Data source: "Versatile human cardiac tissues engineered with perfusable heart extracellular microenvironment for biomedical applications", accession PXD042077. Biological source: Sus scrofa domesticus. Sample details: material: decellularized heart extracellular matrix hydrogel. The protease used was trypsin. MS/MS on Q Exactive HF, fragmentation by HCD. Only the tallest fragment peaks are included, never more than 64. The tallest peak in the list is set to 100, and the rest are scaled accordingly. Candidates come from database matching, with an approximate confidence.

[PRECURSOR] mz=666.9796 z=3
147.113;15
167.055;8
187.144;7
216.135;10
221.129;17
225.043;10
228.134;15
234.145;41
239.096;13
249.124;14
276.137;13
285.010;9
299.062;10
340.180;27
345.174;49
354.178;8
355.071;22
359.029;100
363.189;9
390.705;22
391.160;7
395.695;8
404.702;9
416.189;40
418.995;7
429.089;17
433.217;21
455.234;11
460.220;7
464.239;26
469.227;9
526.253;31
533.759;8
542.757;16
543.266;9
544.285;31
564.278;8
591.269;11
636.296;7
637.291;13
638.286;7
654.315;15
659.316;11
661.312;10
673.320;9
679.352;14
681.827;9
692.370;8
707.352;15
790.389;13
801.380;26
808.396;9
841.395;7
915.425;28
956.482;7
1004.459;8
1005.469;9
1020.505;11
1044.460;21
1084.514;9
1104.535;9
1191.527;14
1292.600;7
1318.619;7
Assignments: 147.113 is y1; 216.135 is y2-H2O; 221.129 is internal TF-CO; 234.145 is y2; 249.124 is internal TF; 276.137 is internal FQ; 345.174 is y3-H2O; 354.178 is b5^2; 363.189 is y3; 391.160 is internal FEN; 395.695 is b6-H2O^2; 404.702 is b6^2; 416.189 is b3; 469.227 is b7-H2O^2; 526.253 is y4; 533.759 is b8-H2O^2; 542.757 is b8^2; 544.285 is b4; 591.269 is b9-NH3^2; 636.296 is y5-H2O; 637.291 is y5-NH3; 638.286 is y10-NH3^2; 654.315 is y5; 661.312 is precursor-NH3^3; 673.320 is b10^2; 679.352 is a5; 707.352 is b5; 790.389 is b6-H2O; 801.380 is y6; 808.396 is b6; 915.425 is y7; 1044.460 is y8; 1084.514 is b8; 1191.527 is y9; 1292.600 is y10
Proposed peptide: (+57.02)-RSDKYTFENFQYESK (70%); alternatively none of these (30%)